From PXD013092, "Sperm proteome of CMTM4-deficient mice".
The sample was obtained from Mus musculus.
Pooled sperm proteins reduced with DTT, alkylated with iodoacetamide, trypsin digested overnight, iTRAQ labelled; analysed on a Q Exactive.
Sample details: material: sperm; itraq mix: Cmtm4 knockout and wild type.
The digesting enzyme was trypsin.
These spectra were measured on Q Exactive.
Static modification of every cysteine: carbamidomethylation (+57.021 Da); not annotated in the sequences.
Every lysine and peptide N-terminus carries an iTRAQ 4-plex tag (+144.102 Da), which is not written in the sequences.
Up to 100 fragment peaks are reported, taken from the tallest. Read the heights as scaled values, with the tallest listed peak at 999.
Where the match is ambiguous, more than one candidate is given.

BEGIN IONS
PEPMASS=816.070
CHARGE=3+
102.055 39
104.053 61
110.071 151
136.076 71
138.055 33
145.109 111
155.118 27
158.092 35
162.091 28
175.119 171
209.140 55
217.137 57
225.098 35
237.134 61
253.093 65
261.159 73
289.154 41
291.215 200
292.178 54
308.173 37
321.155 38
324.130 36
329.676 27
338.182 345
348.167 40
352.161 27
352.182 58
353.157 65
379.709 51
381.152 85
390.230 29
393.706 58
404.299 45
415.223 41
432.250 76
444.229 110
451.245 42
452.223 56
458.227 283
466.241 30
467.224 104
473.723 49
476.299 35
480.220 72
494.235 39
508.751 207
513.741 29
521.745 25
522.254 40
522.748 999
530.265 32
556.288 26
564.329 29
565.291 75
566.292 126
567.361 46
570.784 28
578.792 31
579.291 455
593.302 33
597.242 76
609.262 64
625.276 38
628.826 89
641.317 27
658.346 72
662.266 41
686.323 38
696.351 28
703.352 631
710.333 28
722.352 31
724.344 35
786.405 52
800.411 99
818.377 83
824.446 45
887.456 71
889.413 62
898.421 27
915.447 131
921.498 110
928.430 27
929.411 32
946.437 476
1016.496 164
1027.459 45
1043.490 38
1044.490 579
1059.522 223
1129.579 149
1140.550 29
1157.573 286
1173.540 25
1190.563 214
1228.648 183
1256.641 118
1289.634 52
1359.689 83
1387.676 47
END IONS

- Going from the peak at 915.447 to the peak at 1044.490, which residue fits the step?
  The observed gap, 129.043, agrees with the residue mass of glutamate (E), 129.043.

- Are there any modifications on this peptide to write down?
  No reportable modification.

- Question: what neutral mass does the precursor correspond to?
  It comes to 2445.188 Da, via (m/z − 1.00728) × 3.

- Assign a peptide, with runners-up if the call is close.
  1. MRPEQEELVMLGADHVEYR (99%)

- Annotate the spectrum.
  b(7)(2+)	522.75
y(5)	703.35
b(7)	1044.49
y(8)	946.44
b(8)(2+)	579.29
y(2)	338.18
b(8)	1157.57
b(6)(2+)	458.23
y(9)	1059.52
y(10)	1190.56
a(9)	1228.65
y(1)	175.12
a(7)	1016.50
imm. H	110.07
a(8)	1129.58
b(6)	915.45
y(4)	566.29
b(9)	1256.64
whole tag	145.11
y(3)	467.22
b(9)(2+)	628.83
internal GADH	381.15
a(10)	1359.69
y(6)	818.38
b(2)	432.25
b(4)	658.35
a(6)	887.46
imm. Y	136.08
internal DH	253.09
y(7)	889.41
imm. M	104.05
internal HV	237.13
b(5)(2+)	393.71
y(5)(2+)	352.18
internal HV-CO	209.14
b(5)	786.41
y(11)	1289.63
y(8)(2+)	473.72
b(10)	1387.68
b(7)-NH3	1027.46
b(2)-NH3	415.22
imm. E	102.06
y(2)-NH3	321.16
y(5)-NH3	686.32
internal ADH	324.13
y(1)-NH3	158.09
internal DH-CO	225.10
y(9)(2+)	530.27
y(8)-NH3	929.41
b(7)-H2O(2+)	513.74
b(8)-NH3	1140.55
b(4)-NH3	641.32
b(6)-NH3	898.42
internal DHV	352.16
y(8)-H2O	928.43
b(4)(2+)	329.68
y(10)-NH3	1173.54

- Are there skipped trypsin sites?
  None were missed.

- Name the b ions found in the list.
  b2, b4, b5, b6, b7, b8, b9 and b10.

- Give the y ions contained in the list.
  y1, y2, y3, y4, y5, y6, y7, y8, y9, y10 and y11.